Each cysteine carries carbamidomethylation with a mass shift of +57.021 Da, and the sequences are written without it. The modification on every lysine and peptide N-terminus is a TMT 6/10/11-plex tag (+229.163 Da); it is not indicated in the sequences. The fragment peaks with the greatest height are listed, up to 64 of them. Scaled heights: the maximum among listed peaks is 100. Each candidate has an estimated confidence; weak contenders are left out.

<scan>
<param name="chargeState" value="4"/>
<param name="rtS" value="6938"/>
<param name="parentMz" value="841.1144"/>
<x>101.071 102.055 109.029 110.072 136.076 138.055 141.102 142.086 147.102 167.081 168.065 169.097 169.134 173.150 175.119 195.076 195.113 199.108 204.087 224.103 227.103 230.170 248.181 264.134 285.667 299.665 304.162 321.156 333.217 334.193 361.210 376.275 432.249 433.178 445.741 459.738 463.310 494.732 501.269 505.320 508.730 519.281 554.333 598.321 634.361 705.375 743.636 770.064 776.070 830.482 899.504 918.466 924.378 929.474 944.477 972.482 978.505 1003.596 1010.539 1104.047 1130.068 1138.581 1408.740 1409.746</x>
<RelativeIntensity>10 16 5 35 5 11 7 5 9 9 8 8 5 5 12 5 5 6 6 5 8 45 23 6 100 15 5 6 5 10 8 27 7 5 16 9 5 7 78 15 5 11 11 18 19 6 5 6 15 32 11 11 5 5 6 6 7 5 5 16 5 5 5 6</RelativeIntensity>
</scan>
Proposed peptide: MAS(ph)PPPS(ph)GPPSAAHT(ph)PFHQS(ph)PVEEK
Confidence: 0.65
Close rivals: MAS(ph)PPPS(ph)GPPS(ph)AAHTPFHQS(ph)PVEEK 0.10; MAS(ph)PPPSGPPS(ph)AAHT(ph)PFHQS(ph)PVEEK 0.10
Same sequence; the site is what is uncertain.
Protein: Microtubule-associated protein 1A (Map1a, Q9QYR6)
Residues: 989-1013
Protein's organism: Mus musculus
Assignments (top candidate): 101.071 = Q immonium, 102.055 = E immonium, 110.072 = H immonium, 230.170 = intact tag, 333.217 = a1, 361.210 = b1, 376.275 = y1, 432.249 = b2, 501.269 = b3-H3PO4, 505.320 = y2, 598.321 = b4-H3PO4, 634.361 = y3, 830.482 = y5, 899.504 = y6-H3PO4, 1408.740 = y10-H3PO4, 1409.746 = y10-H3PO4 13C

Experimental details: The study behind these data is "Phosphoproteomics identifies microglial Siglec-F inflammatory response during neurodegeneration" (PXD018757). Sample from Mus musculus. Sample details: method: TMT labelled, phosphopeptide enrichment, LC-MS/MS. Protease used: trypsin. MS2 fragmentation method: HCD.